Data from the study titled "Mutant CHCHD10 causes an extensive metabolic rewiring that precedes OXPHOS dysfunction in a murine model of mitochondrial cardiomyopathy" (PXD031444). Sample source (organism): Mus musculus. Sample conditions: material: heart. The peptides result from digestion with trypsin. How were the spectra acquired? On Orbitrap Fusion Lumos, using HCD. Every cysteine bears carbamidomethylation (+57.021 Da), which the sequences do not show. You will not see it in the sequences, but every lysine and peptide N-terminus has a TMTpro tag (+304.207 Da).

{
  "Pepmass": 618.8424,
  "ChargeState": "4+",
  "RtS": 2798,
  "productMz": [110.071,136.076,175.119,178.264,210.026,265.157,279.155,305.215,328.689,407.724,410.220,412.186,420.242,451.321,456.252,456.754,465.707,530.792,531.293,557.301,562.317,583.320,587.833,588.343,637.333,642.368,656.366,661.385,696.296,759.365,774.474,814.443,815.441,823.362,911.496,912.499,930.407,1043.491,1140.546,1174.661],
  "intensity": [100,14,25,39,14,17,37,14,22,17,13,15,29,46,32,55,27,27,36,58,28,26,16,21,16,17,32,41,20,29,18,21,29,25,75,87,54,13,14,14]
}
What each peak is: y1 +R = 175.119; y5 = 588.343; y7 +PE = 814.443; y7^2+ = 407.724; y8 +P = 911.496; y8^2+ = 456.252; b1 +D = 420.242; b2 +H = 557.301; b2^2+ = 279.155; b3 +V = 656.366; b3^2+ = 328.689; b4^2+ +Y = 410.220; b6^2+ +LQ = 530.792; imm. H = 110.071; imm. Y = 136.076; intact tag = 305.215; y8^2+ M+1 = 456.754; b6^2+ M+1 = 531.293; y7 M+1 = 815.441; y8 M+1 = 912.499
Call: DHVYLQLHHLPPEQLATR at M+1
Match confidence: 0.85
Mods: only the fixed ones
Chemical formula: C106[13C]7H176N30[15N]2O30
Backbone bonds with an ion: 9 of 17
Protein match: Succinate dehydrogenase [ubiquinone] flavoprotein subunit, mitochondrial (Sdha, Q8K2B3)
Residues: 362-379
Protein's organism: Mus musculus
Observed mass: 2471.340 Da (M+1 peak)